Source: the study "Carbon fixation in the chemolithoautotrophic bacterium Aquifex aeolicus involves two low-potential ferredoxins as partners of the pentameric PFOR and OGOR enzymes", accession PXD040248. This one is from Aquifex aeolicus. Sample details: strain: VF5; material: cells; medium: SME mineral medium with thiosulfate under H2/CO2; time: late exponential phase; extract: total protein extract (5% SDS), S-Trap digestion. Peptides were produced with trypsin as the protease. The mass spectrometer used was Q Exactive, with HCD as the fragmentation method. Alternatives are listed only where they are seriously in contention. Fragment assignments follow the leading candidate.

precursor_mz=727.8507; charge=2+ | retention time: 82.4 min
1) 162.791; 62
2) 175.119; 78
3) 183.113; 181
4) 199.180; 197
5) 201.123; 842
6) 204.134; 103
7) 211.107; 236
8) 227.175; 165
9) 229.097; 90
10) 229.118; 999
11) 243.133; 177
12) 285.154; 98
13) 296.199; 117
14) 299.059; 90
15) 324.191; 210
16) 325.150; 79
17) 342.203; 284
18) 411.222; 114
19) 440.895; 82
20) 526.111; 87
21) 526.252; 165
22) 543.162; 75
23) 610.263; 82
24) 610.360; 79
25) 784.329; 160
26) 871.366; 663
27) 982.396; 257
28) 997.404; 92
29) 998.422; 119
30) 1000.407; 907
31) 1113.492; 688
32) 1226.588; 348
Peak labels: y3 (411.222), y4 (526.252), y6 (784.329), y7 (871.366), y8 (1000.407), y9 (1113.492), y10 (1226.588), b2 (229.118), b3 (342.203), y8-H2O (982.396), b2-H2O (211.107), b3-H2O (324.191), a2 (201.123), internal IL-CO (199.180), internal IL (227.175), internal LE (243.133)
Best hit: EVILESEEDTYK
Match confidence: high
Mods: none
Molecular formula: C63H99N13O26
Theoretical neutral mass: 1453.6824 Da
Mass error: +3.0 ppm
Matched intensity: 81%
Bond coverage: 7 of 11
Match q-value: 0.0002
From protein: tRNA threonylcarbamoyladenosine biosynthesis protein TsaE (tsaE, O67011)
Residues: 6-17
Measured neutral mass: 1453.687 Da
Residues whose order the peaks leave open: E1-V2, T10-K12